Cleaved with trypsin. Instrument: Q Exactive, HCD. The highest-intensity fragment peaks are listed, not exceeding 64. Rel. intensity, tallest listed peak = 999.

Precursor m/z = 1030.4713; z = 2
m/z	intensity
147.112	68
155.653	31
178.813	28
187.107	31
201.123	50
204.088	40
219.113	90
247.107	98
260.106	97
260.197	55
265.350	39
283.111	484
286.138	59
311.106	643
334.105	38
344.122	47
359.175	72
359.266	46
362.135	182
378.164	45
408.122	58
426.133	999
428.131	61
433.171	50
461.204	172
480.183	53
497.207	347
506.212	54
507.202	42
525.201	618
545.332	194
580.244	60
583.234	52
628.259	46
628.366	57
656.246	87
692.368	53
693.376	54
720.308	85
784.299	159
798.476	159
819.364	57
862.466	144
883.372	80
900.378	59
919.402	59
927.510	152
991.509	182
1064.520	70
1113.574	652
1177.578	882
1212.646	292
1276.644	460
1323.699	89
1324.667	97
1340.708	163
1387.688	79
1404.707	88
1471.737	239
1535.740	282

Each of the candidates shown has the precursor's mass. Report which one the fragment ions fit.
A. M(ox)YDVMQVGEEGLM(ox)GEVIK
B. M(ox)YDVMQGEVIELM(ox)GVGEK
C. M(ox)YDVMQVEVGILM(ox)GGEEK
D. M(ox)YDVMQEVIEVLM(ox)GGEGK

A, sequence M(ox)YDVMQVGEEGLM(ox)GEVIK. b and y ions matched: 17 for A, 10 for B, 11 for C and 9 for D.

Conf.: 0.99
Annotation:
ion	m/z
y1	147.11
y2	260.20
y3	359.27
y5	545.33
y6	692.37
y8	862.47
y9	991.51
y11	1177.58
y12	1276.64
y13	1404.71
y14	1535.74
b2	311.11
b3	426.13
b4	525.20
b5	656.25
b6	784.30
b7	883.37
y6-CH4SO	628.37
y8-CH4SO	798.48
y9-CH4SO	927.51
y11-CH4SO	1113.57
y12-CH4SO	1212.65
y13-CH4SO	1340.71
y13-NH3	1387.69
y14-CH4SO	1471.74
b2-CH4SO	247.11
b3-CH4SO	362.14
b3-H2O	408.12
b4-CH4SO	461.20
b7-CH4SO	819.36
a2	283.11
a4	497.21
MQ internal	260.11
VGE internal	286.14
M(ox)GE internal	334.11
VMQ internal	359.18
YDV internal	378.16